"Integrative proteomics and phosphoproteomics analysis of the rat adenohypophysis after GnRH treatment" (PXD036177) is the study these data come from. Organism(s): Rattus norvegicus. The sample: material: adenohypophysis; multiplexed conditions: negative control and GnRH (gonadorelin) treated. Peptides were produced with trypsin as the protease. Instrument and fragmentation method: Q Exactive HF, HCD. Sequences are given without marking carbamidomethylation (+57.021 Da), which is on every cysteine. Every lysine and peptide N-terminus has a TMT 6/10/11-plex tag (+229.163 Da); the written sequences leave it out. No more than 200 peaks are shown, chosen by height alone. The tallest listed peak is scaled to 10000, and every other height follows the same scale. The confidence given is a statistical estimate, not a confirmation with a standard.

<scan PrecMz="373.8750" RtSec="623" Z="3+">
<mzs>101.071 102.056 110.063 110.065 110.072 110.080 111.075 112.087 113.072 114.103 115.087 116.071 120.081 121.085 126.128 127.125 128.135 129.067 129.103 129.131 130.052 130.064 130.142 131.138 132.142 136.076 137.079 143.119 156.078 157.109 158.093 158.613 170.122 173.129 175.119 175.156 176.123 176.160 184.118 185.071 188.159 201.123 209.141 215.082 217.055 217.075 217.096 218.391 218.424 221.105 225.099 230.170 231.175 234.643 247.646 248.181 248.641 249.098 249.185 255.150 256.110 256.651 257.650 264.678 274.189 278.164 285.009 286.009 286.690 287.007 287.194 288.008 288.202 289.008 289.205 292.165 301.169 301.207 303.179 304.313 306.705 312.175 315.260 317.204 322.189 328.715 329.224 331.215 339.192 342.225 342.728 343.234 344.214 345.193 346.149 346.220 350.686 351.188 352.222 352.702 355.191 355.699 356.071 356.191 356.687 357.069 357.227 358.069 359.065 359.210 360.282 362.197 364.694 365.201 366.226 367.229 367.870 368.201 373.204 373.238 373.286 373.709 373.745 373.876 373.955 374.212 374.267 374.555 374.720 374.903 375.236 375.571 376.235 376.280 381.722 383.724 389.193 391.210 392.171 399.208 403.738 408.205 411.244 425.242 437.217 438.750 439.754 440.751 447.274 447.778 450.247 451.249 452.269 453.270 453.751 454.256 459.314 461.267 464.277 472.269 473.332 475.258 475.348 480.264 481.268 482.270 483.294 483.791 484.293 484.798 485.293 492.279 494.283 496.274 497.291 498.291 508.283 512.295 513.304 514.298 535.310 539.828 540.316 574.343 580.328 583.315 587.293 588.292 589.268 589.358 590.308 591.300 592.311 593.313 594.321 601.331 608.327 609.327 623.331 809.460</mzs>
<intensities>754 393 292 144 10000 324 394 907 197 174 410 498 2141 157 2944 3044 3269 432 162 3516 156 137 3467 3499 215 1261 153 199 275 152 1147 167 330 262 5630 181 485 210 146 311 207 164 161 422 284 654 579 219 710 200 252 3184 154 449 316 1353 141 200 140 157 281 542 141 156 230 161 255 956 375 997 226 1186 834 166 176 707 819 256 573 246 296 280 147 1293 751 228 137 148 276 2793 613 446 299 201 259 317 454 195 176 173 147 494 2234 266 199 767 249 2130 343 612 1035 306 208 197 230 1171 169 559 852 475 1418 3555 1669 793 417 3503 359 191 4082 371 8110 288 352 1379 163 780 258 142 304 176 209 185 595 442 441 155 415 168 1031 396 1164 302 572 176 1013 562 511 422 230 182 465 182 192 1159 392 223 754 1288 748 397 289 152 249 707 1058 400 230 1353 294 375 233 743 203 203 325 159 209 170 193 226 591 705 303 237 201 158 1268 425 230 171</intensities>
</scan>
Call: SYQHSLR
Est. probability: 90%
Close rivals: nothing close
Formula: C46[13C]4H79N14[15N]O14 | Calculated mass: 1118.6035 Da | Matched intensity: 39% | Backbone bonds with an ion: 5 of 6 | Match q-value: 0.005
Assigned peaks:
101.071 immonium Q
110.072 immonium H
111.075 immonium H iso1
112.087 immonium R-NH3
126.128 tag reporter
127.125 tag reporter
128.135 tag reporter
129.131 tag reporter
130.142 tag reporter
131.138 tag reporter
132.142 tag reporter iso1
136.076 immonium Y
137.079 immonium Y iso1
157.109 y1-H2O
158.093 y1-NH3
175.119 y1
176.123 y1 iso1
230.170 intact tag
231.175 intact tag iso1
247.646 y4-H2O^2+
256.651 y4^2+
288.202 y2
289.205 y2 iso1
317.204 b1
357.227 y3-H2O
367.870 precursor-H2O^3+
368.201 precursor-NH3^3+
373.876 precursor^3+
408.205 b5-NH3^2+
452.269 a2
453.270 a2 iso1
480.264 b2
481.268 b2 iso1
482.270 b2 iso2
494.283 y4-H2O
512.295 y4
580.328 a3
590.308 b3-H2O
591.300 b3-NH3
608.327 b3
609.327 b3 iso1
623.331 y5-NH3